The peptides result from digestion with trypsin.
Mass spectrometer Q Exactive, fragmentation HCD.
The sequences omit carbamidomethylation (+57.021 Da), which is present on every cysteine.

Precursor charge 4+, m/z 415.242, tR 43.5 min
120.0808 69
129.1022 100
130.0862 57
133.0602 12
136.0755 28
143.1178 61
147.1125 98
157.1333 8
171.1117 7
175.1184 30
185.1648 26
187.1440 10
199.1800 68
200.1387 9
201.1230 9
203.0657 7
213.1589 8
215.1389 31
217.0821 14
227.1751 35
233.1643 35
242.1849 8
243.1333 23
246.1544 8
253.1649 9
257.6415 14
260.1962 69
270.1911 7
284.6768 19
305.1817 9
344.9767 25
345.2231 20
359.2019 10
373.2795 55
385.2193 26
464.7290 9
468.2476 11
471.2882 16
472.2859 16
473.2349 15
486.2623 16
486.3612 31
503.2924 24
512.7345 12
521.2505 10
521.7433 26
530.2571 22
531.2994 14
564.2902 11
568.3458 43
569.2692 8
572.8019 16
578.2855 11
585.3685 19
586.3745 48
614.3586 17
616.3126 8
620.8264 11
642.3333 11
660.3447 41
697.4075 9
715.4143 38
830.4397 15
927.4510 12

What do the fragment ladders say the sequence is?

The neutral mass calculated from the precursor m/z 415.242 and charge 4+ is 1656.939 Da.

Reading the y ions from the C-terminus, with water plus a proton (19.018) as the start:
y1 147.1125: +128.0947 = K
y2 260.1962: +113.0837 = L/I
y3 373.2795: +113.0833 = L/I
y4 486.3612: +113.0817 = L/I
Last y ion to MH+: 1171.58 = an unresolved gap

b series, read from the N-terminus, beginning at a proton (1.007):
b2 270.1911: +269.1838 = a gap that could be L/I + R
b3 385.2193: +115.0282 = D
b4 486.2623: +101.0430 = T
b5 614.3586: +128.0963 = K
b6 715.4143: +101.0557 = T
b7 830.4397: +115.0254 = D

The complement of y 486.3612 lies 342.15 from b 830.4397: an unresolved gap

These steps get as far as [269.1838 Da]DTKTD[342.15 Da]LLLK, leaving the gaps open. Mass does not tell L from I, so L stands for either.

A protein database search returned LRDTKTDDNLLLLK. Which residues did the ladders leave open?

LR weighs 269.185, for the gap of 269.1838.
DNL weighs 342.154, for the gap of 342.15.
Calculated mass 1656.941 Da; observed 1656.939 Da.

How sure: 0.99
Annotated peaks: y1-H2O 129.1022; y1 147.1125; y2 260.1962; y1-NH3 130.0862; y3 373.2795; b6 715.4143; y4 486.3612; b3 385.2193; b9-NH3^2 521.7433; b9^2 530.2571; b5 614.3586; b4 486.2623; b8^2 473.2349; b7 830.4397; b8-H2O 927.4510; b4-H2O 468.2476; b10-NH3^2 578.2855; y3^2 187.1440; b9-H2O^2 521.2505; b8-NH3^2 464.7290; b2-NH3 253.1649; b6-H2O 697.4075; y2-H2O 242.1849; b2 270.1911